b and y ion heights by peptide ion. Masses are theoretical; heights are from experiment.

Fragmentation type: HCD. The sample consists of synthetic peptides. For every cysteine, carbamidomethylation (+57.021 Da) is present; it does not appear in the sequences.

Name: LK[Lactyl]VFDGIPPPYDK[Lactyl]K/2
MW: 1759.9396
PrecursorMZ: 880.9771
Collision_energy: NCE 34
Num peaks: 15
147.113 35 y1
314.207 402 b2
347.229 61 y2
413.276 120 b3
462.256 38 y3
625.319 18 y4
722.372 150 y5
732.393 38 b6
819.425 342 y6
916.477 999 y7
1029.562 29 y8
1086.583 23 y9
1201.610 23 y10
1348.678 24 y11
1447.747 25 y12

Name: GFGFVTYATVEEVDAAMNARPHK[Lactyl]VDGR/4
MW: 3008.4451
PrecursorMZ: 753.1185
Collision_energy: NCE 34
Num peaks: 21
175.119 108 y1
205.097 457 b2
232.140 798 y2
262.119 476 b3
409.187 110 b4
508.255 35 b5
537.267 29 y14 3+
611.326 103 y10 2+
676.846 248 y11 2+
712.365 266 y12 2+
747.883 692 y13 2+
805.397 675 y14 2+
854.931 471 y15 2+
880.464 127 y7
919.452 542 y16 2+
983.974 999 y17 2+
1033.508 339 y18 2+
1084.032 556 y19 2+
1119.550 507 y20 2+
1201.082 233 y21 2+
1251.606 83 y22 2+

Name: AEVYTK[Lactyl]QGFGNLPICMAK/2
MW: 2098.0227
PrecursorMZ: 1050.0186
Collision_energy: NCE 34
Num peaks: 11
147.113 227 y1
201.087 999 b2
218.150 375 y2
300.155 619 b3
349.190 214 y3
463.219 135 b4
564.266 109 b5
764.383 90 b6
1003.506 108 y9
1207.596 189 y11
1380.679 56 b12

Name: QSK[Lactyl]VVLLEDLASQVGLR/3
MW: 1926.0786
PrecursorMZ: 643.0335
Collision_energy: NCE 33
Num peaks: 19
175.119 421 y1
216.098 146 b2
258.145 37 b4 2+
288.203 74 y2
345.224 365 y3
364.221 73 b6 2+
416.214 145 b3
444.293 327 y4
515.282 221 b4
572.352 227 y5
614.351 300 b5
659.383 945 y6
727.435 389 b6
730.421 999 y7
840.519 121 b7
843.505 208 y8
958.532 356 y9
1084.589 170 b9
1087.574 171 y10

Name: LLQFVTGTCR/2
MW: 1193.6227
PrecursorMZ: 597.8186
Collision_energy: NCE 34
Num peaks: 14
175.119 234 y1
227.175 216 b2
297.637 29 y5 2+
335.150 56 y2
355.234 237 b3
436.197 61 y3
493.219 360 y4
502.302 56 b4
594.266 930 y5
601.371 10 b5
693.335 670 y6
840.403 999 y7
968.462 580 y8
1081.546 198 y9

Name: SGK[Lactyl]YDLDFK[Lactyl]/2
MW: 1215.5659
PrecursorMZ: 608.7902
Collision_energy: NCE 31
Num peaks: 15
145.061 194 b2
219.134 6 y1
345.177 880 b3
481.229 213 y3
508.240 41 b4
536.763 224 y7 2+
565.274 39 y8 2+
594.313 240 y4
623.267 24 b5
709.340 430 y5
736.351 4 b6
872.404 999 y6
998.447 3 b8
1072.520 104 y7
1129.541 32 y8

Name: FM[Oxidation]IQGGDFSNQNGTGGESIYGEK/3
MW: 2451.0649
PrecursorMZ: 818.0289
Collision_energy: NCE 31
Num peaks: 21
147.113 379 y1
295.111 999 b2
305.166 81 y5 2+
333.177 380 y3
408.195 184 b3
441.714 113 y8 2+
496.240 741 y4
536.254 284 b4
549.259 12 y11 2+
593.275 31 b5
609.324 289 y5
765.324 189 b7
825.399 139 y7
882.420 166 y8
912.392 62 b8
939.442 223 y9
999.424 55 b9
1040.490 72 y10
1079.488 25 y21 2+
1097.511 250 y11
1339.612 14 y13

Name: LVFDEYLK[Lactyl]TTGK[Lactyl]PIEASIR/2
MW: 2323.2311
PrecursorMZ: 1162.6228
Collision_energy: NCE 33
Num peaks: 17
175.119 314 y1
213.160 170 b2
288.203 50 y2
375.235 109 y3
446.272 262 y4
475.255 56 b4
575.315 160 y5
604.298 94 b5
767.361 111 b6
785.452 999 y7
985.568 175 y8
1042.589 637 y9
1143.637 596 y10
1244.684 974 y11
1444.801 725 y12
1557.885 339 y13
1720.948 130 y14